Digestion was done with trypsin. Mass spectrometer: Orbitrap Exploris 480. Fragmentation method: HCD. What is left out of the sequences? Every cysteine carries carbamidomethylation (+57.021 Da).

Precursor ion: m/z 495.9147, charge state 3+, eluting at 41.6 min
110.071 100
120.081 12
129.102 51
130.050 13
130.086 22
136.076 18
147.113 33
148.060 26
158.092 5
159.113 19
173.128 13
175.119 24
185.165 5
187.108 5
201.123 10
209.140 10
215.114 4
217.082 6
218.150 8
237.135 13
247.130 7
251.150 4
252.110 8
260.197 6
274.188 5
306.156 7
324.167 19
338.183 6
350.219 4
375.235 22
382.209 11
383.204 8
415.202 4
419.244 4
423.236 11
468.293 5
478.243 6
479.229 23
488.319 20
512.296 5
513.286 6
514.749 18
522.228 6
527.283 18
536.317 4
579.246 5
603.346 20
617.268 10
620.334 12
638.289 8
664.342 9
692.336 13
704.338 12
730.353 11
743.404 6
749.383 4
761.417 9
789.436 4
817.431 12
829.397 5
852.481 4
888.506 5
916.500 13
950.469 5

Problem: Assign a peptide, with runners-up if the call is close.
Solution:
1. SLHGNESGTDLTVR - high

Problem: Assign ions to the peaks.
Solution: Imm-H 110.071; y1 175.119; y3 375.235; y5 603.346; y4 488.319; a2 173.128; b2 201.123; y7 761.417; b6 638.289; b3 338.183; y7-H2O 743.404; y1-NH3 158.092; y2 274.188

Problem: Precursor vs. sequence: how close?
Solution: m/z (calc) = 495.9146; error = +0.2 ppm.

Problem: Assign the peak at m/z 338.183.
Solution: Assignment for m/z 338.183: b3, i.e. the first 3 residues (SLH), charge 1+.

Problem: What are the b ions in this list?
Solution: b2, b3 and b6.